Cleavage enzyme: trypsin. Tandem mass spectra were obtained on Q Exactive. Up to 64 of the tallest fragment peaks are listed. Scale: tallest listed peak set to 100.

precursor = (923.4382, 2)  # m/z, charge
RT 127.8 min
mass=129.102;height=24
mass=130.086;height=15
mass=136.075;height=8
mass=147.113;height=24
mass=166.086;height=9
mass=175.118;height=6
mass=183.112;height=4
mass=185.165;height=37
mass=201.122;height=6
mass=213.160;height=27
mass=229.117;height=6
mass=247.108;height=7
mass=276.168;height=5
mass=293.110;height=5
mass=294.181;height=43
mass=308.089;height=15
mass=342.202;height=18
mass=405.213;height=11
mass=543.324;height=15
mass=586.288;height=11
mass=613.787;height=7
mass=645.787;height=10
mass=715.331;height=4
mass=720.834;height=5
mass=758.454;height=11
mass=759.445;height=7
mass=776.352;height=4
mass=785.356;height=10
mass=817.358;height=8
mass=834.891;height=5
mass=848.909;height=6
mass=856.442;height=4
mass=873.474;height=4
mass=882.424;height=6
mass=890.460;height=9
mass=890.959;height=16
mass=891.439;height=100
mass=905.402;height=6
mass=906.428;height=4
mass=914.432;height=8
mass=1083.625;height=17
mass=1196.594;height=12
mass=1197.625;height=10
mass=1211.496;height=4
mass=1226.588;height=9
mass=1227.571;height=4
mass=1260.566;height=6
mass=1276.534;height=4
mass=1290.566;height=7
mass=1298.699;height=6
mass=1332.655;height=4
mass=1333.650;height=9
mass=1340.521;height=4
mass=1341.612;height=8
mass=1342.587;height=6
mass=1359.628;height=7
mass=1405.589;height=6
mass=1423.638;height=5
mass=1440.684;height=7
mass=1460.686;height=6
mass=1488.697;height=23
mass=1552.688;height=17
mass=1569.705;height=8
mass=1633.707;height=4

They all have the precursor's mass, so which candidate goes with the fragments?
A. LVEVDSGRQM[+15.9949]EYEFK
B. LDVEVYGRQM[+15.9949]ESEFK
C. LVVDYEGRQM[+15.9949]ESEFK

Pick A, LVEVDSGRQM[+15.9949]EYEFK.

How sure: 99%
Assignments: 129.102 = y1-H2O | 130.086 = y1-NH3 | 136.075 = immonium Y | 147.113 = y1 | 185.165 = a2 | 213.160 = b2 | 276.168 = y2-H2O | 294.181 = y2 | 342.202 = b3 | 405.213 = y3-H2O | 586.288 = y4 | 613.787 = y10-CH4SO^2 | 645.787 = y10^2 | 715.331 = y5 | 785.356 = y13-CH4SO^2 | 817.358 = y13^2 | 856.442 = b8 | 891.439 = prec-CH4SO^2 | 914.432 = prec-H2O^2 | 1260.566 = b11 | 1290.566 = y10 | 1405.589 = y11 | 1423.638 = b12 | 1488.697 = b13-CH4SO | 1552.688 = b13 | 1569.705 = y13-CH4SO | 1633.707 = y13